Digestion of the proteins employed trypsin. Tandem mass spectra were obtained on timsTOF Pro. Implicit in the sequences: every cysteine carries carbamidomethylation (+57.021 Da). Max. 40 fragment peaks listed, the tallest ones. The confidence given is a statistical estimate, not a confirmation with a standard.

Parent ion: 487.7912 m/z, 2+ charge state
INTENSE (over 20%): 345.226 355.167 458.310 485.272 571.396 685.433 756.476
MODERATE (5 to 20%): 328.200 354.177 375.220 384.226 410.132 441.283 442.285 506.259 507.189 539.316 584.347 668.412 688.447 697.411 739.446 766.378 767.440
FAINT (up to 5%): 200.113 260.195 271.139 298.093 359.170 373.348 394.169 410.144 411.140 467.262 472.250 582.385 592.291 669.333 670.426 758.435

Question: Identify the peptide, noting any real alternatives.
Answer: AFANILGIR
Reliability: firm, 99%

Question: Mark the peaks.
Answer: [(756.476, "y7"), (685.433, "y6"), (458.310, "y4"), (345.226, "y3"), (571.396, "y5"), (739.446, "y7-NH3"), (328.200, "y3-NH3"), (441.283, "y4-NH3"), (668.412, "y6-NH3")]